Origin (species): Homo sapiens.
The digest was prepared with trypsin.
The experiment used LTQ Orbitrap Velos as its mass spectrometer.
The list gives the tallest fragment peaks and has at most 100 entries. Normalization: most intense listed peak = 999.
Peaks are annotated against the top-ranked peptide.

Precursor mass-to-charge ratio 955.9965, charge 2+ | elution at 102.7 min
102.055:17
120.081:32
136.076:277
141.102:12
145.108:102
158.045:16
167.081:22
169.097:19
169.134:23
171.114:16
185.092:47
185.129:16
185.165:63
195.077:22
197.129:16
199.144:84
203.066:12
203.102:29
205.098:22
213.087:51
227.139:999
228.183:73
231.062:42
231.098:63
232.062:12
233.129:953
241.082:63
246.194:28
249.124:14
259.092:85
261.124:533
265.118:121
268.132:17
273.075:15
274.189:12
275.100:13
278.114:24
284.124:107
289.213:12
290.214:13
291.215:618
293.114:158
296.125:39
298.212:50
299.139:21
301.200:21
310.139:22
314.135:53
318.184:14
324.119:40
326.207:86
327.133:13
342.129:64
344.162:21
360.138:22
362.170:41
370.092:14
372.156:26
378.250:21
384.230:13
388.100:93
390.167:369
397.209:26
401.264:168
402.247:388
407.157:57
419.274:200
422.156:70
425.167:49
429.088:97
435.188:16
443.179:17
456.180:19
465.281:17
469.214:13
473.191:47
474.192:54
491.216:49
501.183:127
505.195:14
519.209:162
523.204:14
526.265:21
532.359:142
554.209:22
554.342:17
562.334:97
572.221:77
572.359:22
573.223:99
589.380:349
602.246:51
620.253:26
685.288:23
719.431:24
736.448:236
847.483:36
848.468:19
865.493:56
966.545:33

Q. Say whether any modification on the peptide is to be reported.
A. Yes. Reportable: acetylation on the N-terminus and an iTRAQ 4-plex tag on K15.

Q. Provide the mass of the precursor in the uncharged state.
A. 1909.978 Da; that is (m/z − 1.00728) times 2.

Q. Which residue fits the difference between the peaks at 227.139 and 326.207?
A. A difference of 99.068 is observed; it matches valine (V), residue mass 99.068.

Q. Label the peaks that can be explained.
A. y(1) at 291.215, y(2) at 419.274, y(3) at 532.359, y(4) at 589.380, y(5) at 736.448, y(6) at 865.493, y(7) at 966.545, b(2) at 227.139, b(3) at 326.207, y(1)-NH3 at 274.189, y(2)-H2O at 401.264, y(2)-NH3 at 402.247, y(6)-H2O at 847.483, y(6)-NH3 at 848.468, a(2) at 199.144, a(3) at 298.212, internal-VP-CO at 169.134, internal-GL at 171.114, internal-TT-H2O at 185.092, internal-VP at 197.129, internal-TT at 203.102, internal-FG at 205.098, internal-ET-H2O at 213.087, internal-ET at 231.098, internal-PY-CO at 233.129, internal-EE-H2O at 241.082, internal-EE at 259.092, internal-PY at 261.124, internal-YE-CO at 265.118, internal-YE-H2O at 275.100, internal-YE at 293.114, internal-FGL at 318.184, internal-EET-H2O at 342.129, internal-EET at 360.138, internal-PYE-H2O at 372.156, internal-PYE at 390.167, internal-YEE at 422.156, internal-TEFG at 435.188, internal-PYEE at 519.209, internal-YEET at 523.204, internal-PYEET at 620.253, imm. E at 102.055, imm. F at 120.081, imm. Y at 136.076, cleaved tag at 145.108

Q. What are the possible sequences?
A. [+42.0106]-ALVPYEETTEFGLQK[+144.1021] (secure, 99%)

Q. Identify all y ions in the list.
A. y1, y2, y3, y4, y5, y6 and y7.

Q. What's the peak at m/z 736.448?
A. m/z 736.448 is due to y(5), that is, the last 5 residues (FGLQK), charge 1+.

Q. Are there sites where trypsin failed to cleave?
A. None.

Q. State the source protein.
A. Protein N-lysine methyltransferase METTL21A (METTL21A, Q8WXB1), residues 2 to 16.